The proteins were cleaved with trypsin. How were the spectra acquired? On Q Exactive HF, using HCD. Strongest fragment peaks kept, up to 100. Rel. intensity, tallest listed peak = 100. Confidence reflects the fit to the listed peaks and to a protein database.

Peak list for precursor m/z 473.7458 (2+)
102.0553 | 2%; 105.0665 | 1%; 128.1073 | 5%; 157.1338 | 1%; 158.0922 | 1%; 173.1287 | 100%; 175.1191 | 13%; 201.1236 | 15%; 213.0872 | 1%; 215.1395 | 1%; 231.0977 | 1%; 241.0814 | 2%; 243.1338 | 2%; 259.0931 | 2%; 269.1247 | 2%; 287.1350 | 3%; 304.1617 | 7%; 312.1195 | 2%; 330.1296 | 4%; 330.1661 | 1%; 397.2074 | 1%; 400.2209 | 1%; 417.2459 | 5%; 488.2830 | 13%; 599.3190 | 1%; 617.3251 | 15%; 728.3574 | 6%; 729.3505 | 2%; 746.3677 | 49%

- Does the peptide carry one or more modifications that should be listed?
  No, nothing to report.

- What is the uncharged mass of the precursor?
  Taking the proton mass 1.00728 off the m/z and then multiplying by 2 gives 945.477 Da.

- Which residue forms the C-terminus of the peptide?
  It is arginine (R).

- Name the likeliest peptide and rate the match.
  SIEEAIER
Estimated probability: 99%

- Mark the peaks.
  - 102.0553: imm(E)
- 158.0922: y_1-NH3
- 173.1287: a_2
- 175.1191: y_1
- 201.1236: b_2
- 215.1395: internal-IE-CO
- 231.0977: internal-EE-CO
- 241.0814: internal-EE-H2O
- 243.1338: internal-IE
- 259.0931: internal-EE
- 287.1350: y_2-NH3
- 304.1617: y_2
- 312.1195: internal-EEA-H2O
- 330.1296: internal-EEA
- 330.1661: b_3
- 400.2209: y_3-NH3
- 417.2459: y_3
- 488.2830: y_4
- 599.3190: y_5-H2O
- 617.3251: y_5
- 728.3574: y_6-H2O
- 746.3677: y_6

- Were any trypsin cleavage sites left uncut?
  No site was missed.

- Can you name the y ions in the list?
  y1, y2, y3, y4, y5 and y6.

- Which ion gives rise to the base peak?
  m/z 173.1287 is assigned as a_2, that is, the first 2 residues (SI), charge 1+, minus CO.

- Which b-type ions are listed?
  b2 and b3.